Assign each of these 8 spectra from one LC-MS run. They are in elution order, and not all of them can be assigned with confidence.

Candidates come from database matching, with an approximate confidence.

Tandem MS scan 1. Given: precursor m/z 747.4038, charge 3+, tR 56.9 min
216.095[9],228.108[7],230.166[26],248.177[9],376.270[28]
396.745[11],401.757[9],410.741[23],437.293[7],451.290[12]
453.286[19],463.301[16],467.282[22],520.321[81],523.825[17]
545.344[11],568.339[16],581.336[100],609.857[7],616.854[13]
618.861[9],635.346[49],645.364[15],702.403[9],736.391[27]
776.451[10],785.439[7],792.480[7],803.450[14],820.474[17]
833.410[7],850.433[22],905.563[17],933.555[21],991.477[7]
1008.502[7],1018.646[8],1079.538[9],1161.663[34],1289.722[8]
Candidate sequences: {"(tmt)-RVYATILN(deam)AGTNTDGSK(tmt)": 0.99}
Calculated monoisotopic mass: 2239.2214 Da
Stretches of unproven order: R1-T5
Fragment annotation: 216.095 internal TN, 230.166 intact tag, 376.270 y1, 410.741 b5++, 463.301 y2, 467.282 b6++, 520.321 y3, 523.825 b7++, 581.336 b8++, 616.854 b9++, 635.346 y4, 645.364 b10++, 702.403 b4-NH3, 736.391 y5, 792.480 a5, 803.450 b5-NH3, 820.474 b5, 833.410 y6-NH3, 850.433 y6, 905.563 a6, 933.555 b6, 991.477 y8-NH3, 1008.502 y8, 1079.538 y9, 1161.663 b8, 1289.722 b10

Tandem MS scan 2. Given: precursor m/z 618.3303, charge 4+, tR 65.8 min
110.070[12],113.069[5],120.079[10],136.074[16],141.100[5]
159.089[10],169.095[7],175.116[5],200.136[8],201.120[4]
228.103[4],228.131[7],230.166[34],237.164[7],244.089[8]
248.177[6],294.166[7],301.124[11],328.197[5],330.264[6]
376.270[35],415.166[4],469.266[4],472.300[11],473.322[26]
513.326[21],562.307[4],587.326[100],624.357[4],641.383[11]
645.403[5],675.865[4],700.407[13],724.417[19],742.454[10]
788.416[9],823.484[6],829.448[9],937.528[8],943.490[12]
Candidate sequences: {"K(tmt)NDIENILNWNVM(ox)QHK(tmt)": 0.85, "(tmt)-KNDIENILNWNVM(ox)QHK(tmt)": 0.10}
Calculated monoisotopic mass: 2469.3204 Da
Stretches of unproven order: K1-N2, I7-V12
Fragment annotation for the first candidate: 110.070 Imm-H, 159.089 Imm-W, 200.136 internal NI-CO, 228.131 internal NI, 230.166 intact tag, 244.089 internal EN, 294.166 b3++, 301.124 internal NW, 330.264 a1, 376.270 y1, 415.166 internal NWN, 472.300 b2, 513.326 y2, 587.326 b3, 624.357 y3-NH3, 641.383 y3, 700.407 b4, 724.417 y4-CH4SO, 788.416 y4, 823.484 y5-CH4SO, 829.448 b5, 937.528 y6-CH4SO, 943.490 b6

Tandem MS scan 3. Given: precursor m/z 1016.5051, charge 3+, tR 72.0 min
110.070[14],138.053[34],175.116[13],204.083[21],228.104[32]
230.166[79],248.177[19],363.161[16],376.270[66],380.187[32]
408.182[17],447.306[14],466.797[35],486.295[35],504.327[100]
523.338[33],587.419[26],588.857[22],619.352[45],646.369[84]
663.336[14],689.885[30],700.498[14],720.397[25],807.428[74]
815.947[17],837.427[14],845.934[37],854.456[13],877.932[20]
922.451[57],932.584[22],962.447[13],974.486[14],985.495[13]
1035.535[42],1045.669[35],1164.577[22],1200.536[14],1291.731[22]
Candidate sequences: {"(tmt)-K(tmt)LMTIMDSM(ox)NDQELDSTDGAK(tmt) picked at isotope +1": 0.99}
Calculated monoisotopic mass: 3045.5277 Da
Stretches of unproven order: M3-T4, M9-D11
Fragment annotation: 230.166 intact tag, 376.270 y1, 447.306 y2, 466.797 b4++, 504.327 y3, 523.338 b5++, 587.419 b1, 588.857 b6++, 619.352 y4, 646.369 b7++, 689.885 b8++, 700.498 b2, 720.397 y5, 807.428 y6, 877.932 b11++, 922.451 y7, 932.584 b4, 1035.535 y8, 1045.669 b5, 1164.577 y9, 1291.731 b7

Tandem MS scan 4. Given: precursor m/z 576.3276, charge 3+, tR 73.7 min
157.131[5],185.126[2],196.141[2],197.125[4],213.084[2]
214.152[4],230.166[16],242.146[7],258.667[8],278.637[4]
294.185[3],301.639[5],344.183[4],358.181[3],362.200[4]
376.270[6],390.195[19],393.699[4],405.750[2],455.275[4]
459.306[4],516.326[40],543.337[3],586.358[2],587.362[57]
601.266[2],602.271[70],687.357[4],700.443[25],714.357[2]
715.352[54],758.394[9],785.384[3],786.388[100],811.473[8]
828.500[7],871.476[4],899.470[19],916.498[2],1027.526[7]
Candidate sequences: {"(tmt)-C(cam)PDIAIQLAGT(-h2o)K(tmt)": 0.90}
Calculated monoisotopic mass: 1725.9853 Da
Stretches of unproven order: P2-D3
Fragment annotation: 157.131 internal IA-CO, 185.126 internal IA, 213.084 internal PD, 214.152 internal IQ-CO, 230.166 intact tag, 242.146 internal IQ, 258.667 y3++, 294.185 y4++, 362.200 a1, 376.270 y1, 390.195 b1, 405.750 y6-H2O++, 459.306 y2, 516.326 y3, 587.362 y4, 602.271 b3, 687.357 a4, 700.443 y5, 715.352 b4, 758.394 a5, 786.388 b5, 811.473 y6-NH3, 828.500 y6, 871.476 a6, 899.470 b6, 1027.526 b7

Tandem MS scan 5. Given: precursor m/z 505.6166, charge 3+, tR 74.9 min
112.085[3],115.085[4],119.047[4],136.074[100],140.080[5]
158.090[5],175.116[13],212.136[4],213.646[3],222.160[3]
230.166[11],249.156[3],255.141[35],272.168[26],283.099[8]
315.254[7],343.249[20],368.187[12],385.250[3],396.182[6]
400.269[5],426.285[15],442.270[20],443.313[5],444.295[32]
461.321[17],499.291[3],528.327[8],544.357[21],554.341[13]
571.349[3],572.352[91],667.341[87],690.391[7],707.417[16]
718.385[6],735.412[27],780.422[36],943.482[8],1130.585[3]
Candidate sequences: {"(tmt)-ITQYLD(-h2o)AGGIPR": 0.90}
Calculated monoisotopic mass: 1513.8456 Da
Stretches of unproven order: D6-A7
Fragment annotation: 112.085 Imm-R-NH3, 136.074 Imm-Y, 158.090 y1-NH3, 175.116 y1, 230.166 intact tag, 255.141 y2-NH3, 272.168 y2, 283.099 internal D(-h2o)AGG, 315.254 a1, 343.249 b1, 385.250 y3, 426.285 b2-H2O, 442.270 y4, 444.295 b2, 499.291 y5, 544.357 a3, 554.341 b3-H2O, 572.352 b3, 667.341 y7, 707.417 a4, 718.385 b4-NH3, 735.412 b4, 780.422 y8, 943.482 y9, 1130.585 b9

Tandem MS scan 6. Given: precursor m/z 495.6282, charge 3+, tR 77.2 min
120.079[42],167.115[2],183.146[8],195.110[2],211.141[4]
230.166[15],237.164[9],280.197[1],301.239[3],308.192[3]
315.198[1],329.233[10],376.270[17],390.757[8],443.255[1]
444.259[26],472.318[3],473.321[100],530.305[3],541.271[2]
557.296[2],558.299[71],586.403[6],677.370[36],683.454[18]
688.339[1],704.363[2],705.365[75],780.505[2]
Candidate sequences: {"(tmt)-VN(deam)NFPPLPK(tmt)": 0.98}
Calculated monoisotopic mass: 1483.8804 Da
Stretches of unproven order: none
Fragment annotation: 120.079 Imm-F, 167.115 internal PP-CO, 183.146 internal PL-CO, 195.110 internal PP, 211.141 internal PL, 230.166 intact tag, 237.164 y2++, 301.239 a1, 308.192 internal PPL, 329.233 b1, 376.270 y1, 390.757 y5++, 444.259 b2, 473.321 y2, 530.305 a3, 541.271 b3-NH3, 558.299 b3, 586.403 y3, 677.370 a4, 683.454 y4, 688.339 b4-NH3, 705.365 b4, 780.505 y5

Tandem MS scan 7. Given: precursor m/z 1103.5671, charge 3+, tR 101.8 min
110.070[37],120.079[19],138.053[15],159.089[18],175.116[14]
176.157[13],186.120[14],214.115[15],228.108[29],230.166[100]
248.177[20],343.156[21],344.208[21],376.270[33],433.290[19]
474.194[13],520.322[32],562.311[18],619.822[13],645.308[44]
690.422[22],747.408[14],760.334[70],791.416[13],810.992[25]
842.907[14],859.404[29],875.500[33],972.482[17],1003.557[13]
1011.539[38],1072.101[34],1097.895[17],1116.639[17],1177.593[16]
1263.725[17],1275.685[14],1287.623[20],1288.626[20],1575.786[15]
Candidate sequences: {"(tmt)-NWDDVLTVDYTRNAEAVLQGQGLSGK(tmt) picked at isotope +1": 0.75, "(tmt)-NWDDVLTVDYTRN(deam)AEAVLQGQGLSGK(tmt)": 0.10}
Fragment annotation for the first candidate: 159.089 Imm-W, 230.166 intact tag, 344.208 b1, 376.270 y1, 433.290 y2, 520.322 y3, 645.308 b3, 690.422 y5, 760.334 b4, 859.404 b5, 875.500 y7, 972.482 b6, 1003.557 y8, 1116.639 y9, 1287.623 b9, 1288.626 b9 M+1

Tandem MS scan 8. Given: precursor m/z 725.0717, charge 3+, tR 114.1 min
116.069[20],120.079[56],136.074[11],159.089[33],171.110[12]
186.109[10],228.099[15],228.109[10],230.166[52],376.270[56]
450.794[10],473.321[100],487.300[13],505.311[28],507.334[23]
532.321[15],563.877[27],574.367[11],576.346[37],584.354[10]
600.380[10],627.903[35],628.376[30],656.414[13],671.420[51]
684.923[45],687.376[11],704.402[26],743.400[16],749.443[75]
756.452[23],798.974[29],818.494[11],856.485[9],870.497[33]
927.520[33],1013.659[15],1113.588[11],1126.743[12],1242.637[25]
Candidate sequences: {"(tmt)-IGK(succ)LEGWELFPTPK(tmt)": 0.90}
Calculated monoisotopic mass: 2172.2236 Da
Stretches of unproven order: I1-K3, L4-E5, L9-F10
Fragment annotation: 120.079 Imm-F, 159.089 Imm-W, 230.166 intact tag, 376.270 y1, 473.321 y2, 574.367 y3, 600.380 a3, 628.376 b3, 671.420 y4, 870.497 b5, 927.520 b6, 1113.588 b7, 1242.637 b8

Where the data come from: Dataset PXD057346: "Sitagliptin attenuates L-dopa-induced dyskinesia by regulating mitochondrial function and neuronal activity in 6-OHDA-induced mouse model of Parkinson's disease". Taxon: Mus musculus. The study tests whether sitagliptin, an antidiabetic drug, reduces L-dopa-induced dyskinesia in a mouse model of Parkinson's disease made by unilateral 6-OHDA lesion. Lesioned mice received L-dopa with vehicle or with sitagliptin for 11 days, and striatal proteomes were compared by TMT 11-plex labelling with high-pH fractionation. Experimental condition: run type: fraction series; material: striatum; mixed conditions: vehicle + L-dopa and sitagliptin + L-dopa; fraction: fraction 09. Digestion of the proteins employed trypsin. Setup: Orbitrap Exploris 240, HCD.